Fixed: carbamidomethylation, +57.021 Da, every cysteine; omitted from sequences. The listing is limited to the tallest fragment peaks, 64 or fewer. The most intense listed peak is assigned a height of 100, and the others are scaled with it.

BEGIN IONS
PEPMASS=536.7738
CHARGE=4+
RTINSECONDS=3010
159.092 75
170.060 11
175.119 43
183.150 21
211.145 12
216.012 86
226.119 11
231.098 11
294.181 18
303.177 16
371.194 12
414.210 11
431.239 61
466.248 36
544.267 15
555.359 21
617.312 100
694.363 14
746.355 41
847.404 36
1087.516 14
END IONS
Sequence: DKDTEKQEIPLTEWQQR (high, 90%)
Modifications: none
Molecular formula: C92H146N26O33
Theoretical neutral mass: 2143.0546 Da
Share of listed intensity explained: 72%
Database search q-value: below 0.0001
Taxon: Streptococcus mutans
Neutral mass: 2143.066 Da
Order not shown by the fragments: D1-I9, P10-L11
Peak annotations: 159.092 = Imm-W | 175.119 = y1 | 183.150 = int(IP-CO) | 211.145 = int(IP) | 226.119 = b2-H2O | 231.098 = int(TE) | 303.177 = y2 | 371.194 = int(QEI) | 414.210 = y3-NH3 | 431.239 = y3 | 544.267 = b9++ | 617.312 = y4 | 746.355 = y5 | 847.404 = y6 | 1087.516 = b9

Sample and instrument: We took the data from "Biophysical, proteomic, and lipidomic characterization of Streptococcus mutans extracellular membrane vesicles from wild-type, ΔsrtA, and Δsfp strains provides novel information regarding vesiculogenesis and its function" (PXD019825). This sample is of Streptococcus mutans serotype C origin. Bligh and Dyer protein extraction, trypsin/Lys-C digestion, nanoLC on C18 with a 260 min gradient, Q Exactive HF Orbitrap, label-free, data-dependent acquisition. The sample: material: cytoplasmic membrane; medium: Terleckyj defined medium; genotype: srtA deletion. Digestion was done with trypsin. MS instrument: Q Exactive HF.